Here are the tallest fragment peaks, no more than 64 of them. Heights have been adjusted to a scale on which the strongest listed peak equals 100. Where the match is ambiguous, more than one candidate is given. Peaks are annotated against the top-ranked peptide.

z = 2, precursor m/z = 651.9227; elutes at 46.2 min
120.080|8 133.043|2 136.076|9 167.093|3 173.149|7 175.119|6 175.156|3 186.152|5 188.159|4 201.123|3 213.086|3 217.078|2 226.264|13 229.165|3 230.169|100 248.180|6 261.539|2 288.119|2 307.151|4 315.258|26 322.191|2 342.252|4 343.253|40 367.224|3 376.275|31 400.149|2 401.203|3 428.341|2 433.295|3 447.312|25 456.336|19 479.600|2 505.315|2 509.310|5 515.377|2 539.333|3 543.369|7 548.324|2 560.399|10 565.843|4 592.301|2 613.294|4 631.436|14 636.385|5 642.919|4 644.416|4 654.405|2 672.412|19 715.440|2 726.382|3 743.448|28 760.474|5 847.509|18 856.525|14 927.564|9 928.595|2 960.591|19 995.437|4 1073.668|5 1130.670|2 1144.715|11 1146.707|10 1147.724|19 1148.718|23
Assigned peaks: 376.275: y1 +K[TMT6plex], 447.312: y2 +A, 560.399: y3 +I, 631.436: y4 +A, 760.474: y5 +E, 847.509: y6 +S, 960.591: y7 +I, 343.253: b1 +[TMT6plex]-I, 456.336: b2 +I, 543.369: b3 +S, 672.412: b4 +E, 743.448: b5 +A, 856.525: b6 +I, 927.564: b7 +A, 654.405: b4-H2O, 315.258: a1, 428.341: a2, 515.377: a3, 644.416: a4, 642.919: p-H2O^2, 201.123: internal IS, 288.119: internal SEA, 401.203: internal ISEA, 230.169: tag ion
Best match: [TMT6plex]-IISEAIAK[TMT6plex]
Estimated probability: 99%
Chemical formula: C54[13C]8H109N11[15N]2O16; Monoisotopic mass: 1301.8324 Da; Precursor error: -1.2 ppm; From protein: Chromodomain-helicase-DNA-binding protein 9 (CHD9, Q3L8U1); Observed mass: 1301.831 Da; Residues the ladder does not order: none

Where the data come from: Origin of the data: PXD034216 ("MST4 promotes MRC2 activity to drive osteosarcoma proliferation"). The sample analysed here came from Homo sapiens. The sample: strain: SaOS-2; material: osteosarcoma cells; tmt mix: MST4 overexpression and empty vector control, three replicates each. Proteolysis was carried out with trypsin. Instrument: Orbitrap Fusion, HCD.